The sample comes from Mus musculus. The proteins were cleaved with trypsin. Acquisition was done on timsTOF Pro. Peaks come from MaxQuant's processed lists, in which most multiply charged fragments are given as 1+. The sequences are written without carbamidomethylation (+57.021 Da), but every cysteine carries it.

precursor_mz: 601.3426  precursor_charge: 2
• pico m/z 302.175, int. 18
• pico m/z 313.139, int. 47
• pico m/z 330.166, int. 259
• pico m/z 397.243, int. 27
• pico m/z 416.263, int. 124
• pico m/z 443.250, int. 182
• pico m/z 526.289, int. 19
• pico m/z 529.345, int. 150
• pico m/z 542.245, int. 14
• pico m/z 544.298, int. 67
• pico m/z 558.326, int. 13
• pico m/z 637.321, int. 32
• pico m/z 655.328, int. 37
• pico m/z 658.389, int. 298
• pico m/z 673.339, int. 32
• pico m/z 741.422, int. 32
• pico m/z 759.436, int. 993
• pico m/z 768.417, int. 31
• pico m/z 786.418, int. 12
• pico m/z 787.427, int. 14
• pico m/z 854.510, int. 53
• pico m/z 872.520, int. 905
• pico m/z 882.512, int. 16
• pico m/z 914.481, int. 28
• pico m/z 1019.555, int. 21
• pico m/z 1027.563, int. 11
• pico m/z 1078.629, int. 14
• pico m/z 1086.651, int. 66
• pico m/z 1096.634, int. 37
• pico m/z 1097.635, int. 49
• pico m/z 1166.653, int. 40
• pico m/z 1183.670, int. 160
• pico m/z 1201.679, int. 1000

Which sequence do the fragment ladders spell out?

The precursor ion at m/z 601.3426 carries charge 2+, so its neutral mass is 1200.671 Da.

y ladder, read from the C-terminal end, beginning with water plus a proton (19.018):
y? 416.263: +397.245 = an unread stretch
y? 529.345: +113.082 = L/I
y? 658.389: +129.044 = E
y? 759.436: +101.047 = T
y? 872.520: +113.084 = L/I
y? 1086.651: +214.131 = a gap that fits L/I + T (order open)
From the last y ion to the whole peptide (MH+): 115.03 = D

With a proton (1.007) as the starting point, the b ladder from the N-terminus reads:
b? 330.166: +329.159 = an unread stretch
b? 443.250: +113.084 = L/I
b? 544.298: +101.048 = T
b? 673.339: +129.041 = E
b? 786.418: +113.079 = L/I
b? 914.481: +128.063 = Q
b? 1027.563: +113.082 = L/I
End of the b ladder to MH+ - H2O: 156.10 = R

Result: D[214.131 Da]LTELQLR, incomplete where a mass is shown. L stands for leucine or isoleucine, which have the same mass.

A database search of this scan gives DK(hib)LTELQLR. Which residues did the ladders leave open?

K(hib) accounts for the 214.131 gap (calc. 214.132).
The peptide's calculated mass is 1200.671 Da.

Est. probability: 90%
Matched peaks:
302.175,a2
313.139,b2-NH3
330.166,b2
416.263,y3
443.250,b3
526.289,b4-H2O
529.345,y4
544.298,b4
655.328,b5-H2O
658.389,y5
673.339,b5
741.422,y6-H2O
759.436,y6
768.417,b6-H2O
786.418,b6
854.510,y7-H2O
872.520,y7
914.481,b7
1027.563,b8
1086.651,y8
1201.679,p